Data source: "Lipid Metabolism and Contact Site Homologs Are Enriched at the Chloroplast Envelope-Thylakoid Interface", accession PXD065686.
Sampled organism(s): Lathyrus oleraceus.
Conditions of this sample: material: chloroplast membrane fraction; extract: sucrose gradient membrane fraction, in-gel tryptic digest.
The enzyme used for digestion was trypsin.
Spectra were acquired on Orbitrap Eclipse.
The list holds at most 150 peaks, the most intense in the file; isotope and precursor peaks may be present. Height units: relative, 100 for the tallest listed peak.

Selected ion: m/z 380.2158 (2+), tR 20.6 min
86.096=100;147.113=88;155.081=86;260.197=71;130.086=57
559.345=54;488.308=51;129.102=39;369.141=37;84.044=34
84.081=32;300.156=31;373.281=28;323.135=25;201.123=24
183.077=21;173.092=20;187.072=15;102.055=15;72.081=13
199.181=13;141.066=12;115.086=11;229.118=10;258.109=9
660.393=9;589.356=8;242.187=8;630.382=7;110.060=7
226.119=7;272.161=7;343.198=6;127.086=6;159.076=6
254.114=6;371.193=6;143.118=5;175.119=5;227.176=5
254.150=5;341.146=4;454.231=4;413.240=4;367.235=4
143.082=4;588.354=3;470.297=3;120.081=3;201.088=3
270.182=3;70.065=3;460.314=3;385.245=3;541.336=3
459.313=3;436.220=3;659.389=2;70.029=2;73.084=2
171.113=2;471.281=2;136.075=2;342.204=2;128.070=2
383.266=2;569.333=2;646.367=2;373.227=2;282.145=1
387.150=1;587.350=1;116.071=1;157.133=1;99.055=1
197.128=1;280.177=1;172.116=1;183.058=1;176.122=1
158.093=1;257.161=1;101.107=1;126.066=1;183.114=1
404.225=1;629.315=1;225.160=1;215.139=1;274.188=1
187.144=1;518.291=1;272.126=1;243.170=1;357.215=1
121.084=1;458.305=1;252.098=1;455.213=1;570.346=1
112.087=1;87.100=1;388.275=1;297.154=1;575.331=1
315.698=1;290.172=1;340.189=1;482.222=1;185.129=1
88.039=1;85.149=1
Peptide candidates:
#1 EAADIIK | 0.99
Precursor error: -0.5 ppm | Bond coverage: 6 of 6 | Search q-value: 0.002 | Measured neutral mass: 758.417 Da | Residues whose order the peaks leave open: none
Peaks accounted for: 84.044 imm(E-H2O), 84.081 imm(K-NH3), 86.096 imm(L/I), 87.100 imm(L/I) isotope, 88.039 imm(D), 101.107 imm(K), 102.055 a1+, 115.086 internal-AA-CO, 129.102 y1-H2O+, 130.086 y1-NH3+, 143.082 internal-AA, 147.113 y1+, 159.076 internal-AD-CO, 173.092 a2+, 183.077 b2-H2O+, 187.072 internal-AD, 199.181 internal-II-CO, 201.088 b2+, 201.123 internal-DI-CO, 227.176 internal-II, 229.118 internal-DI, 242.187 y2-H2O+, 243.170 y2-NH3+, 254.114 b3-H2O+, 258.109 internal-AAD, 260.197 y2+, 272.126 b3+, 280.177 y5++, 300.156 internal-ADI, 315.698 y6++, 342.204 internal-DII, 369.141 b4-H2O+, 371.193 internal-AADI, 373.281 y3+, 387.150 b4+, 413.240 internal-ADII, 470.297 y4-H2O+, 471.281 y4-NH3+, 482.222 b5-H2O+, 488.308 y4+, 541.336 y5-H2O+, 559.345 y5+, 630.382 y6+